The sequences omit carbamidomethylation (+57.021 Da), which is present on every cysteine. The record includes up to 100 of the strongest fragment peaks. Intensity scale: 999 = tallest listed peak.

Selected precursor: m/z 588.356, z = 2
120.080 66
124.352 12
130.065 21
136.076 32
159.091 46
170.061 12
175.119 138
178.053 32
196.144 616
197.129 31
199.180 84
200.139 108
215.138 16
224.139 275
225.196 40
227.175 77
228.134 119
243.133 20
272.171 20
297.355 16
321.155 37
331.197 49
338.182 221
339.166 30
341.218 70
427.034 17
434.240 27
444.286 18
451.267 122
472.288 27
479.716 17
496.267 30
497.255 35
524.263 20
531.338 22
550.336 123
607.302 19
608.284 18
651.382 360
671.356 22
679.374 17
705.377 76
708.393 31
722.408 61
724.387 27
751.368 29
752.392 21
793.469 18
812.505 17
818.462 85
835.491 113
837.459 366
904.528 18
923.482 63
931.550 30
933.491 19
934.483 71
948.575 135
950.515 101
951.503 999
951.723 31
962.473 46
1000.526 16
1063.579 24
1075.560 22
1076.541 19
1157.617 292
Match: NLILFFRPR
Probability: 0.99
Elemental formula: C57H90N16O11
Theoretical neutral mass: 1174.6975 Da
Bond coverage: 6 of 8
Measured neutral mass: 1174.697 Da
Annotation: 175.12 -> y1 | 272.17 -> y2 | 722.41 -> y5 | 835.49 -> y6 | 948.58 -> y7 | 531.34 -> y8^2 | 228.13 -> b2 | 341.22 -> b3 | 705.38 -> y5-NH3 | 818.46 -> y6-NH3 | 931.55 -> y7-NH3 | 200.14 -> a2 | 120.08 -> imm F

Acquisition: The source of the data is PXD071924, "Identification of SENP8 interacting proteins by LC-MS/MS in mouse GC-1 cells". Source species: Mus musculus. Sample conditions: strain: GC-1 spermatogonial cell line; material: cell lysate; genotype: Flag-SENP8 overexpression; extract: anti-Flag immunoprecipitation, in-gel digest. enzyme=trypsin. Source instrument: Orbitrap Fusion Lumos. Note that fragments of known charge are reported as if singly charged.